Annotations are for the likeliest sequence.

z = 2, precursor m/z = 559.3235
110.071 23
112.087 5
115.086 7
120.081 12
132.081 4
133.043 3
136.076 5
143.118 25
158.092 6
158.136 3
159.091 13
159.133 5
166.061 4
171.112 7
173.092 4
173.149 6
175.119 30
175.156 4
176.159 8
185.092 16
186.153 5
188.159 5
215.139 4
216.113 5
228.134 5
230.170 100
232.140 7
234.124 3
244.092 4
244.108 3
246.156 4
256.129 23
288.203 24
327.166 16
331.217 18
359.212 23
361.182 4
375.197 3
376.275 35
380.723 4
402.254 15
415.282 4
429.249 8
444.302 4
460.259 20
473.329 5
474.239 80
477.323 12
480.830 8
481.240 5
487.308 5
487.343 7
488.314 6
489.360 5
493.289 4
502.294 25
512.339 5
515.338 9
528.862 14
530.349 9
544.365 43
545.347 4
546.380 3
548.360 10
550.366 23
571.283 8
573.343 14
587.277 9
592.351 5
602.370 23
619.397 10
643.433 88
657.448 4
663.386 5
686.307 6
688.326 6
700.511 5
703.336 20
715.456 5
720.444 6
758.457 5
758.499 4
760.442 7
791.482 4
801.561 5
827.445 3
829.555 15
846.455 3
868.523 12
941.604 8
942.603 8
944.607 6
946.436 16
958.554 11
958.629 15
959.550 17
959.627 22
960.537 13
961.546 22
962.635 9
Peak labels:
185.092 → b2
228.134 → a3
230.170 → intact tag
256.129 → b3
327.166 → b4
376.275 → y1
477.323 → y2
481.240 → b6-H2O
530.349 → y3-H2O
548.360 → y3
602.370 → y4-NH3
619.397 → y4
720.444 → y5
791.482 → y6
Peptide matches:
* (ac)-AAAAATAATK(tmt) 90%
Modified residues: acetylation on the N-terminus and a TMT 6/10/11-plex tag on K10; Monoisotopic mass: 1116.6342 Da; Mass error: -1.5 ppm; Source protein: Very-long-chain (3R)-3-hydroxyacyl-CoA dehydratase 2 (Hacd2, Q9D3B1); Residues: 2-11; Protein's organism: Mus musculus; Order not fixed by the main ion series: A1-A2

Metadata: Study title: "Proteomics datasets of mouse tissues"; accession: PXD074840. Sample: Mus musculus. Cleavage enzyme: trypsin. Fragmentation was carried out by HCD, with Orbitrap Exploris 240 as the instrument.